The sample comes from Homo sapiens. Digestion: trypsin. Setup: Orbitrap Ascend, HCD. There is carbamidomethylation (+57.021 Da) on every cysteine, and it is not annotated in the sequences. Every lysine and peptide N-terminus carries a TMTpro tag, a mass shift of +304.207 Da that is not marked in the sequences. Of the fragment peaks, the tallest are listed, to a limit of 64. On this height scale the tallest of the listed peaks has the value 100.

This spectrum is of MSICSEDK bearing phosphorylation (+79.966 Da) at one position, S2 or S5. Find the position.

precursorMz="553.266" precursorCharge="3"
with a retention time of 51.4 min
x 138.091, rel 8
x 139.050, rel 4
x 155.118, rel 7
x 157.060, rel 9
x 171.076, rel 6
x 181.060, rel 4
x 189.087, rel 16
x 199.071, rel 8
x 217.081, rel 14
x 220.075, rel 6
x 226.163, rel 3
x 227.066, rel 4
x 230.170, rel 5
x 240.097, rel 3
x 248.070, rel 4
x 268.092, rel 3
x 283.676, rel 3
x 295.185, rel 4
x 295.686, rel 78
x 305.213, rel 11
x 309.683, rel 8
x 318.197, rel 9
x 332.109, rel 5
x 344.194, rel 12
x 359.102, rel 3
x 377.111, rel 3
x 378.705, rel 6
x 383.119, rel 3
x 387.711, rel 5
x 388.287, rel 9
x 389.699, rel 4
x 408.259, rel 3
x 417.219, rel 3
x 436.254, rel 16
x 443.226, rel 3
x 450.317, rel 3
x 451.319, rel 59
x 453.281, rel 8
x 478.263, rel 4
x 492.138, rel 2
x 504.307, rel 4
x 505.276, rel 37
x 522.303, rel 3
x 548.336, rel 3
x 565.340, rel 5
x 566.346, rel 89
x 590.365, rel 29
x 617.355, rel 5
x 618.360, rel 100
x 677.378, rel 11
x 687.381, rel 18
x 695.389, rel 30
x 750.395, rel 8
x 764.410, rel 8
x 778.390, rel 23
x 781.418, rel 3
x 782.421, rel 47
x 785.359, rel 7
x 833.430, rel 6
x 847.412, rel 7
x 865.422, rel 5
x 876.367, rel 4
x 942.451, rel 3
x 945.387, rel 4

Checked against y4 at 782.421, b4 at 876.367 and y5 at 942.451: S2 fits, no fit for S5. Site assignment: S2 (MS[+79.9663]ICSEDK).

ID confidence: 0.99
Peak identities:
- int. SE-CO, 189.087
- int. SE-H2O, 199.071
- int. SE, 217.081
- int. CS-CO, 220.075
- y1(2+), 226.163
- int. CS, 248.070
- y2(2+), 283.676
- whole tag, 305.213
- int. SED, 332.109
- int. CSE-H2O, 359.102
- int. CSE, 377.111
- a1, 408.259
- b1, 436.254
- y1, 451.319
- int. CSED, 492.138
- b2-H3PO4, 505.276
- y2-H2O, 548.336
- y2, 566.346
- b3-H3PO4, 618.360
- y3-H2O, 677.378
- y3, 695.389
- y4-H2O, 764.410
- b4-H3PO4, 778.390
- y4, 782.421
- b5-H3PO4, 865.422
- b4, 876.367
- y5, 942.451
- b5-H2O, 945.387